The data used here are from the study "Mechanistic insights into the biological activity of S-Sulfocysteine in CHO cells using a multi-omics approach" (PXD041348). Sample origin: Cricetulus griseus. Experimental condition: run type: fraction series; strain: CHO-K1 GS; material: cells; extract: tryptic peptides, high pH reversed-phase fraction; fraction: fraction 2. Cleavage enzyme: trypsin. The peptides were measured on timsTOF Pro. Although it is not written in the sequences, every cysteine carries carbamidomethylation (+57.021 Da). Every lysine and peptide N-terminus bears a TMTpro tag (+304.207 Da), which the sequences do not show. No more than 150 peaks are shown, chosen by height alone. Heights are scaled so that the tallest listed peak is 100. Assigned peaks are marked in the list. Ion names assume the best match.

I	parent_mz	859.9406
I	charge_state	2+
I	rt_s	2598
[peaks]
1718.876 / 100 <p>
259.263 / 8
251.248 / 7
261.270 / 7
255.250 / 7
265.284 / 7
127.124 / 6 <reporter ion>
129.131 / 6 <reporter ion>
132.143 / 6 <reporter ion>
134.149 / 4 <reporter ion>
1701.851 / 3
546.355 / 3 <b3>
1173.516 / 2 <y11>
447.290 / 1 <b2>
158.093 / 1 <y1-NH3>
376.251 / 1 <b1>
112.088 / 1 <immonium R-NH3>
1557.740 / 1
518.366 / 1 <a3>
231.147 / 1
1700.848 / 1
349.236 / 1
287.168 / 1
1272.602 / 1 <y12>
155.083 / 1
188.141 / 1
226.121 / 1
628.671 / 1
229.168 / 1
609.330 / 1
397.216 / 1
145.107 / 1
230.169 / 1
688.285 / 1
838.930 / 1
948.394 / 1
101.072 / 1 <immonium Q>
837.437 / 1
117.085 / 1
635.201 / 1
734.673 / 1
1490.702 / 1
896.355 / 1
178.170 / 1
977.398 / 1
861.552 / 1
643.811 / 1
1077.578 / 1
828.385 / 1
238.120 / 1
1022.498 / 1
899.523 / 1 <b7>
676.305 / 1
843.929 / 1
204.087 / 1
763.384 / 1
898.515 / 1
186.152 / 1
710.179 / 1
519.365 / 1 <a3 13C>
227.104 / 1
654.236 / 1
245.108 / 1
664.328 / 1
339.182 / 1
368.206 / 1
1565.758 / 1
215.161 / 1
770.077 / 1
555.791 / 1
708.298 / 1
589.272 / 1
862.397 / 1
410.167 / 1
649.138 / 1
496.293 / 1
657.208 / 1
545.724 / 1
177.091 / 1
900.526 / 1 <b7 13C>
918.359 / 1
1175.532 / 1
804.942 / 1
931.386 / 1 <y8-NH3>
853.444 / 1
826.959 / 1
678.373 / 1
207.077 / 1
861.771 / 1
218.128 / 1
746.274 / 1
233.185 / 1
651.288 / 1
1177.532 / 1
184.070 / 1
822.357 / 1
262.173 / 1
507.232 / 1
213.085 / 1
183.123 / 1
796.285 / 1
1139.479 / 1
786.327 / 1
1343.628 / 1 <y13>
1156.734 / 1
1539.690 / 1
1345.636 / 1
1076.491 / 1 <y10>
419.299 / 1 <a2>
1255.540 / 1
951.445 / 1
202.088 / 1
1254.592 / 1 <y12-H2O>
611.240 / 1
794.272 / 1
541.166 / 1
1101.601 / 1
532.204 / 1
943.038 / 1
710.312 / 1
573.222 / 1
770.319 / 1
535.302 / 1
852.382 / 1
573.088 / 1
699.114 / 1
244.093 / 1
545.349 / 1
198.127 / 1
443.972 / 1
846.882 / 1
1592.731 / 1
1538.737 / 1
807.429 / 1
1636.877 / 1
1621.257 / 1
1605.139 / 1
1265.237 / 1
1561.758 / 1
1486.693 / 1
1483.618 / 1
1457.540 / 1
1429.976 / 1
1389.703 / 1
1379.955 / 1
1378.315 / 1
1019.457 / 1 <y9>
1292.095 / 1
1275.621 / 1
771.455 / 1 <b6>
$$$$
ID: AAVPGAQNSNENSR
Confidence: low, 60%